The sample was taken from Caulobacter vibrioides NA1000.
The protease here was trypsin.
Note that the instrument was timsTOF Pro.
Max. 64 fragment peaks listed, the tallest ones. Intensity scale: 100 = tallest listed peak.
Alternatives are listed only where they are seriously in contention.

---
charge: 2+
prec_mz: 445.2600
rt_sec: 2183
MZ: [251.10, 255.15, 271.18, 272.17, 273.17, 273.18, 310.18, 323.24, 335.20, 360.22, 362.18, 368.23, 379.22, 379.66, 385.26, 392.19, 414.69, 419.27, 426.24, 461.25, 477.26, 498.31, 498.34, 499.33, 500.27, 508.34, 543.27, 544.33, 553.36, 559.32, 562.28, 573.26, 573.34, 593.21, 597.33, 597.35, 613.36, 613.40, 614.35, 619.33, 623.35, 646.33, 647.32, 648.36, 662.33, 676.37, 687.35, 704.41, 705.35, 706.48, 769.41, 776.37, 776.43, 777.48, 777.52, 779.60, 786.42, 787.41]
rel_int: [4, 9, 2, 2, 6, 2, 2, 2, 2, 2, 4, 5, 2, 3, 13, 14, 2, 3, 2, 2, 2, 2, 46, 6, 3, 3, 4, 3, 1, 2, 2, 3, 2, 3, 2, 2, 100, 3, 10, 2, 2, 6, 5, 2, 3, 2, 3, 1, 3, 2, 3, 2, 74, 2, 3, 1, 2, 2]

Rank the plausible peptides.
1) IYDLLPR, 0.99

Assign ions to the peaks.
* 272.17 = y2
* 385.26 = y3
* 498.34 = y4
* 613.36 = y5
* 776.43 = y6
* 255.15 = y2-NH3
* 368.23 = y3-NH3

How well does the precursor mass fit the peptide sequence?
The expected m/z is 445.2607, making the error -1.6 ppm.

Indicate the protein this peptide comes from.
Pseudouridine synthase (CCNA_01915, A0A0H3C9F0), residues 91 to 97.

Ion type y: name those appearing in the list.
y2, y3, y4, y5 and y6.

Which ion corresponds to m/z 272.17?
mz=272.17; ion=y2; description=the last 2 residues (PR), charge 1+